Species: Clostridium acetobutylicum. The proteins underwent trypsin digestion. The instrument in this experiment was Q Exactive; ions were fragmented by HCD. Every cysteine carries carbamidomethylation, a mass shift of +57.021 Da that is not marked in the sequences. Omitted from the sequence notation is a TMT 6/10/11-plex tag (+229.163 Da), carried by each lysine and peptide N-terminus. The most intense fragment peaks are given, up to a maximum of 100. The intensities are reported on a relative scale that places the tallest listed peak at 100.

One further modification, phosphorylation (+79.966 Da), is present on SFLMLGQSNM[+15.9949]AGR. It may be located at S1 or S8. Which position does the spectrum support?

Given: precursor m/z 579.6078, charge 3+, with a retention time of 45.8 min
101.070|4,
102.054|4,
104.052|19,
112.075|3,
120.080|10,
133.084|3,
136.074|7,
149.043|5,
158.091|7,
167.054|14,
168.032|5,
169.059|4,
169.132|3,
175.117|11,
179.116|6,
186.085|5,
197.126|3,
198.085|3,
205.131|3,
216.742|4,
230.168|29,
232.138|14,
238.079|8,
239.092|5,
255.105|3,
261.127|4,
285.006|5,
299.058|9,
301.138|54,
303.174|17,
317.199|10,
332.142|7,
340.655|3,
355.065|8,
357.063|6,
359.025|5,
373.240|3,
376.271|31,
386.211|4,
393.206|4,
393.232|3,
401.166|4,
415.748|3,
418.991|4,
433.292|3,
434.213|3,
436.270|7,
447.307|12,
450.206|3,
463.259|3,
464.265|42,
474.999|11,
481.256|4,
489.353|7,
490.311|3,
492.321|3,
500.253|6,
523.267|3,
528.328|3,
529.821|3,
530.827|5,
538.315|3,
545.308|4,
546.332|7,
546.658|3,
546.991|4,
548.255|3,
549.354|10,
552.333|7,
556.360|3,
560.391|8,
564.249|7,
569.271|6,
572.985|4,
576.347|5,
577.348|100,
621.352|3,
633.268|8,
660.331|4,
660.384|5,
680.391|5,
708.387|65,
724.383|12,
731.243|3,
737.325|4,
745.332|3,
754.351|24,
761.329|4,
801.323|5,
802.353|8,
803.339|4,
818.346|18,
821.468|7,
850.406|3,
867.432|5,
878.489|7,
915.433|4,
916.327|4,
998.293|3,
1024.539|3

So it is S8: SFLMLGQS[+79.9663]NM[+15.9949]AGR. b2 at 464.265, b3 at 577.348 and b4 at 708.387: consistent with S8, not with S1.

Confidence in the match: 0.99
Ion assignments:
577.35 b3
708.39 b4
464.27 b2
230.17 tag ion
104.05 imm. M
818.35 y8-H3PO4
303.17 y3
232.14 y2
175.12 y1
120.08 imm. F
549.35 a3
317.20 b1
633.27 y6-H3PO4
878.49 b6
436.27 a2
821.47 b5
564.25 y5
158.09 y1-NH3
500.25 y5-CH4SO
186.09 int GQ
680.39 a4
761.33 y7-H3PO4
386.21 y4-CH4SO
101.07 imm. Q
916.33 y8
450.21 y4
731.24 y6